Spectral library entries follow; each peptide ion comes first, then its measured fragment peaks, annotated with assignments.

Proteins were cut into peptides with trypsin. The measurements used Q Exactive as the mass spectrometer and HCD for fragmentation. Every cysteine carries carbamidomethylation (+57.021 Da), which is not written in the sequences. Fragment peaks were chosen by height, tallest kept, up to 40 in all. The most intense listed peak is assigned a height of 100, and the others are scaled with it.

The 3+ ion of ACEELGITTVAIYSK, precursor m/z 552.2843
120.081 <100%>
129.103 <82%> [y1-H2O]
130.086 <33%> [y1-NH3]
136.076 <86%> [imm(Y)]
143.118 <23%>
147.113 <39%> [y1]
159.091 <16%>
165.055 <31%>
167.056 <16%>
171.113 <24%>
173.129 <21%>
175.119 <22%>
182.081 <40%>
199.181 <14%>
201.124 <19%>
215.140 <18%>
221.085 <16%>
223.081 <22%>
225.043 <22%>
226.043 <14%>
232.076 <18%> [b2]
233.165 <16%>
234.146 <39%> [y2]
239.095 <47%>
241.093 <24%>
259.092 <15%>
272.162 <14%> [int. GIT]
283.130 <23%>
289.118 <14%>
290.082 <16%>
301.059 <15%>
371.119 <15%>
397.210 <56%> [y3]
419.124 <23%> [int. CEE]
510.293 <23%> [y4]
581.334 <54%> [y5]
616.382 <22%>
650.329 <14%>
680.399 <29%> [y6]
822.451 <14%>
Conf.: secure, 99%

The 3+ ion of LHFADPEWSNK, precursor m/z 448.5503
120.081 <50%> [imm(F)]
129.102 <80%> [y1-H2O]
130.065 <19%>
130.086 <22%> [y1-NH3]
132.081 <10%>
136.076 <11%>
147.113 <34%> [y1]
159.091 <48%> [imm(W)]
166.061 <17%>
169.133 <21%>
170.060 <13%>
173.128 <21%>
175.119 <12%>
178.134 <12%>
199.108 <10%> [int. PE-CO]
199.180 <13%>
201.123 <11%>
217.137 <9%>
223.155 <17%> [a2]
226.118 <23%>
227.102 <18%> [int. PE]
233.164 <9%>
234.124 <27%>
244.129 <12%> [y2-NH3]
251.150 <100%> [b2]
258.145 <9%>
261.156 <32%> [y2]
285.134 <14%> [int. HF]
348.188 <35%> [y3]
363.246 <10%>
384.165 <11%>
398.218 <36%> [b3]
469.256 <15%> [b4]
471.198 <19%> [int. HFAD]
534.267 <42%> [y4]
535.264 <12%>
538.277 <10%>
566.270 <8%> [b5-H2O]
584.282 <52%> [b5]
645.299 <11%> [y5-H2O]
Conf.: secure, 99%

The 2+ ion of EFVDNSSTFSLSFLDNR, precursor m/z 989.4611
120.081 <100%> [imm(F)]
129.102 <23%>
136.076 <27%>
147.113 <19%>
159.092 <23%>
175.119 <19%> [y1]
183.150 <23%>
186.089 <10%>
211.145 <16%>
221.103 <13%>
227.103 <11%>
243.135 <10%>
249.099 <31%>
249.124 <45%> [a2]
267.110 <39%>
277.120 <27%> [b2]
286.140 <12%>
289.163 <57%> [y2]
392.145 <16%>
407.266 <16%>
517.277 <13%> [y4]
674.359 <25%>
751.376 <22%> [y6]
789.385 <16%>
819.415 <15%>
902.468 <15%>
951.499 <29%> [y8]
1016.514 <30%>
1054.547 <11%>
1090.568 <16%>
1098.560 <18%> [y9]
1145.558 <35%>
1146.587 <28%>
1199.605 <12%> [y10]
1217.620 <13%>
1258.639 <24%>
1286.636 <14%> [y11]
1287.656 <11%>
1373.677 <10%> [y12]
1602.745 <10%> [y14]
Conf.: secure, 99%